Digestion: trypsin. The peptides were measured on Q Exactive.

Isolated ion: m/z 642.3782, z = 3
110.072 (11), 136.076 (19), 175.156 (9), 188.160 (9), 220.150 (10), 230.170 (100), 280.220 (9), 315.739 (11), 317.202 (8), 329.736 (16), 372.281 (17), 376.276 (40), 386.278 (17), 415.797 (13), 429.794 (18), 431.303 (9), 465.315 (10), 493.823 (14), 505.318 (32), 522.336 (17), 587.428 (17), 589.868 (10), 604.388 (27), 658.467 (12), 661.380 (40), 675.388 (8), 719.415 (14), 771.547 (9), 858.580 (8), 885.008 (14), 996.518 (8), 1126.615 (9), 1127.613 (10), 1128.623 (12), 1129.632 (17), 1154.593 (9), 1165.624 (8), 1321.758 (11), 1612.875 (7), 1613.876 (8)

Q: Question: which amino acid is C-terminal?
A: Lysine [K].

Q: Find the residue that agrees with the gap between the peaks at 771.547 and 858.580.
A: The separation is 87.033, consistent with serine (S) at residue mass 87.032.

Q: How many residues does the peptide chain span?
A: 12 residues.

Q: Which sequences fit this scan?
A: (+229.16)-K(+229.16)ALSAGGYDVEK(+229.16) (confidence 0.99)

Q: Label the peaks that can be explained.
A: 376.276 (y1), 505.318 (y2), 604.388 (y3), 719.415 (y4), 996.518 (y7), 1154.593 (y9), 587.428 (b1), 658.467 (b2), 329.736 (b2^2), 771.547 (b3), 386.278 (b3^2), 858.580 (b4), 429.794 (b4^2), 465.315 (b5^2), 493.823 (b6^2), 522.336 (b7^2), 1321.758 (b9), 661.380 (b9^2), 136.076 (Imm-Y), 230.170 (whole tag)

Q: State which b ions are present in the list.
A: b1, b2, b3, b4, b5, b6, b7 and b9.

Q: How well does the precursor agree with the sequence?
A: Calculated m/z 642.3819 implies an error of -5.7 ppm.

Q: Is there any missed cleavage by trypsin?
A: The missed-cleavage count is 1, with no cut after K1.